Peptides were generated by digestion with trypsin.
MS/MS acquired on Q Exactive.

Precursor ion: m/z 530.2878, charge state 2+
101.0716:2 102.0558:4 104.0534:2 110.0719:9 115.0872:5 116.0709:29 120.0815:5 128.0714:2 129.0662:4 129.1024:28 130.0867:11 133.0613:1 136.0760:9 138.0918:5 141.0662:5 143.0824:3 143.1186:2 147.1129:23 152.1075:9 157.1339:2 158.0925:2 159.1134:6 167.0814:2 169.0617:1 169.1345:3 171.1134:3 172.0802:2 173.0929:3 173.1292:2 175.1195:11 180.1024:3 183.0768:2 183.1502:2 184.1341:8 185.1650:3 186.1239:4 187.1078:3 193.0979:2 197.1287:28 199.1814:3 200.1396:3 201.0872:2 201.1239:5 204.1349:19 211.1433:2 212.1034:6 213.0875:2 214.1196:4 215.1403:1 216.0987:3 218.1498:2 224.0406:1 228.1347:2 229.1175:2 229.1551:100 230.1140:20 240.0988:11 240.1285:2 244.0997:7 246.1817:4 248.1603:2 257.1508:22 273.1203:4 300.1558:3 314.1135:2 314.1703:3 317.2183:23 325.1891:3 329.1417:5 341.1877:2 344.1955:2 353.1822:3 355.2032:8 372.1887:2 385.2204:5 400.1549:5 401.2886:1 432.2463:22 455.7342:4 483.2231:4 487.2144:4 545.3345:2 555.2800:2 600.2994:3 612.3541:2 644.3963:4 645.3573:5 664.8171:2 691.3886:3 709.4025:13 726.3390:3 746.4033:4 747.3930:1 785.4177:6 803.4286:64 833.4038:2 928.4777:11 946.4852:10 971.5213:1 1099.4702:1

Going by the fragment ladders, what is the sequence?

The precursor at m/z 530.2878 with charge 2+ has a neutral mass of 1058.561 Da.

y series, read from the C-terminus, beginning at water plus a proton (19.018):
y1 147.1129: +128.0951 = K
y2 204.1349: +57.0220 = G
y3 317.2183: +113.0834 = L/I
y4 432.2463: +115.0280 = D
y6 645.3573: +213.1110 = a gap consistent with G + R, or N + V
y7 746.4033: +101.0460 = T
y8 803.4286: +57.0253 = G
y9 946.4852: +143.0566 = E(+14.02)
Remaining mass between the last y ion and MH+: 113.08 = L/I

Take a proton (1.007) as the start and read the b series from the N-terminus:
b2 257.1508: +256.1435 = a gap consistent with K + Q
b3 314.1703: +57.0195 = G

Result: LE(me)GT(213.1110 Da)DLGK, incomplete where a mass is shown. I and L are not distinguished.

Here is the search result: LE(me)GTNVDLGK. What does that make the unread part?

NV weighs 213.111, for the gap of 213.1110.
Total: 1058.561 Da calculated, 1058.561 Da from the precursor.

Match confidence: 0.90
Peak annotations:
| m/z | ion |
|---|---|
| 129.1024 | y1-H2O |
| 130.0867 | y1-NH3 |
| 143.1186 | int(LG-CO) |
| 147.1129 | y1 |
| 171.1134 | int(LG) |
| 173.0929 | int(E(me)G-CO) |
| 183.0768 | int(E(me)G-H2O) |
| 186.1239 | y2-H2O |
| 187.1078 | y2-NH3 |
| 201.0872 | int(E(me)G) |
| 201.1239 | int(DL-CO) |
| 204.1349 | y2 |
| 214.1196 | int(NV) |
| 216.0987 | int(TN) |
| 229.1175 | int(DL) |
| 229.1551 | a2 |
| 257.1508 | b2 |
| 273.1203 | int(GTN) |
| 314.1703 | b3 |
| 317.2183 | y3 |
| 372.1887 | int(GTNV) |
| 432.2463 | y4 |
| 645.3573 | y6 |
| 726.3390 | b7-NH3 |
| 746.4033 | y7 |
| 785.4177 | y8-H2O |
| 803.4286 | y8 |
| 928.4777 | y9-H2O |
| 946.4852 | y9 |